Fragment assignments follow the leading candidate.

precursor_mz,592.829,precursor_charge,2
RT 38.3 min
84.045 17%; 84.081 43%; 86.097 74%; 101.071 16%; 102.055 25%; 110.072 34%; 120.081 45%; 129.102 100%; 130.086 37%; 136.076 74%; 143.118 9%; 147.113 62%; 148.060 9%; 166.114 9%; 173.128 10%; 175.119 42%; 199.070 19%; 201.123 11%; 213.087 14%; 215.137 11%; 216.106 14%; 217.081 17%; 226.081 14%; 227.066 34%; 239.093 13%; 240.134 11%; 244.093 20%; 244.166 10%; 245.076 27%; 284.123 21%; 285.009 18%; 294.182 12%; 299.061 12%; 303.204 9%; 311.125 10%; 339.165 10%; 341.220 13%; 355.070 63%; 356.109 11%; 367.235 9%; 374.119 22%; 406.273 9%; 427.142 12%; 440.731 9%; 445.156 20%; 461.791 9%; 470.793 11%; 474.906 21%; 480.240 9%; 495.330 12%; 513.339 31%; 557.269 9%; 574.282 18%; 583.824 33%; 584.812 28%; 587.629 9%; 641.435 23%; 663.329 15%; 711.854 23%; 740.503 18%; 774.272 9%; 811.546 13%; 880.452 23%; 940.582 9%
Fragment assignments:
84.045: immonium E-H2O
84.081: immonium K-NH3
86.097: immonium L/I
102.055: a1
129.102: y1-H2O
130.086: y1-NH3
147.113: y1
217.081: a2
227.066: b2-H2O
245.076: b2
303.204: y3
356.109: b3-H2O
367.235: internal PLGV
374.119: b3
406.273: y8^2
427.142: b4-H2O
445.156: b4
461.791: y9-H2O^2
470.793: y9^2
513.339: y5
583.824: precursor-H2O^2
641.435: y6
740.503: y7
811.546: y8
940.582: y9
Ranked matches: {"[+42.0106]-SDEAVKPLGVK": "favoured, 80%", "other": "outside chance, 20%"}
Neutral mass: 1183.643 Da

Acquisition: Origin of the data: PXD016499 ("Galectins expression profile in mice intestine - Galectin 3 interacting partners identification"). Taxonomy: Mus musculus. Cleavage enzyme: trypsin. Fragmentation mode: HCD.